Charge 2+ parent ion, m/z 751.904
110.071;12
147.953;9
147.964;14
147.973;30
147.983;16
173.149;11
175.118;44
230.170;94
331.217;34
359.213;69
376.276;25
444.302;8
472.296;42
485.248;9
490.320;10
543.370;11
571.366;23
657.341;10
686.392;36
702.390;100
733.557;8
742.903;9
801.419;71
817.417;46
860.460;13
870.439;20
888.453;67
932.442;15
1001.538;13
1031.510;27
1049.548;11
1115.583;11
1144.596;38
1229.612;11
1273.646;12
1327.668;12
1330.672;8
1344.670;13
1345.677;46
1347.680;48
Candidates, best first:
#1 (+229.16)-ELVDDSINNVR [99%]
Chemical formula: C60[13C]4H108N17[15N]O23
Intensity explained: 73%
Taxon: Canis lupus
Fragment annotation:
y1 175.118
y6 702.390
y7 817.417
y8 932.442
y9 1031.510
y10 1144.596
b1 359.213
b2 472.296
b3 571.366
b4 686.392
b5 801.419
b6 888.453
b7 1001.538
b8 1115.583
b9 1229.612
y4-NH3 485.248
b6-H2O 870.439
a1 331.217
a2 444.302
a3 543.370
a6 860.460
precursor-H2O^2 742.903
cleaved tag 230.170

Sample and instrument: The biological material was derived from Canis lupus familiaris. The sample: strain: MDCK-II. Enzyme used for proteolysis: trypsin. Spectra were acquired on Orbitrap Fusion Lumos.